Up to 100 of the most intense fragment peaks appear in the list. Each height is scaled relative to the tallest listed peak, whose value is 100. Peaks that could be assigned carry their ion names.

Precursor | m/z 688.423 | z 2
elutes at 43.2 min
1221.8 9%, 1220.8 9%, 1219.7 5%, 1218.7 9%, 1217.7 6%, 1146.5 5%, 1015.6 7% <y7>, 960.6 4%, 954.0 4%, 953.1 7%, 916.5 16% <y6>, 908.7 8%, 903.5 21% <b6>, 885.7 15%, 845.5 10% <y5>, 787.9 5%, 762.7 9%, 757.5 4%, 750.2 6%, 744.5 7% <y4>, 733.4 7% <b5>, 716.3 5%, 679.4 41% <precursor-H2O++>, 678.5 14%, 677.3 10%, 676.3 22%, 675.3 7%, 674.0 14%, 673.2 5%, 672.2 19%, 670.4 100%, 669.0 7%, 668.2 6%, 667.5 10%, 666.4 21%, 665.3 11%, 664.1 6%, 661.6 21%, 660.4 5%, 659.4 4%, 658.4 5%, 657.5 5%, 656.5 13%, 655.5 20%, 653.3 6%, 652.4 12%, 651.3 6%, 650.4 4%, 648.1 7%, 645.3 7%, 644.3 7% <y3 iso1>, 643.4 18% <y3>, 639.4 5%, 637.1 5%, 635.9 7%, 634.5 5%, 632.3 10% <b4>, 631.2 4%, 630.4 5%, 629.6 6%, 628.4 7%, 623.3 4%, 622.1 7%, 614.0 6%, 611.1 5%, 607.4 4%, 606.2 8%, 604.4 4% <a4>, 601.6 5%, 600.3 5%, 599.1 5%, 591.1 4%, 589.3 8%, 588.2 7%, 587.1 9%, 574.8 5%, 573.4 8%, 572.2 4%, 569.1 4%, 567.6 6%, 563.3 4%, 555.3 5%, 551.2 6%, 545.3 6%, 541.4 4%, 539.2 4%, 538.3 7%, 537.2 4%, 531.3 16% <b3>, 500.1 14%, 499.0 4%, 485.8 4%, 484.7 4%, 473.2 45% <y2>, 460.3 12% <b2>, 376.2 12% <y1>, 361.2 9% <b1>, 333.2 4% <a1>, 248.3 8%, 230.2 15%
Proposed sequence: (tmt)-MVATTK(ac)PK(tmt)
Posterior probability: 0.99
Modifications: a TMT 6/10/11-plex tag on the N-terminus, acetylation on K6 and a TMT 6/10/11-plex tag on K8; Chemical formula: C56[13C]8H112N12[15N]2O16S; Calculated mass: 1374.8311 Da; Intensity explained: 26%; Bonds covered: 7 of 7; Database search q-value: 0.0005; Protein's organism: Homo sapiens; Observed mass: 1374.831 Da

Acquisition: Material from Homo sapiens was analysed. Conditions of this sample: material: cells; health: high grade serous ovarian cancer; extract: acetyl-lysine peptide enrichment (acetylome); multiplexed conditions: cell line pairs (platinum-sensitive and resistant), carboplatin 8 h, 24 h or vehicle, plus bridge channel. The protease used was trypsin. The peptide ions were fragmented by CID; the mass spectrometer was Orbitrap Fusion. Fragments were measured at unit resolution, so match them within 0.5 m/z.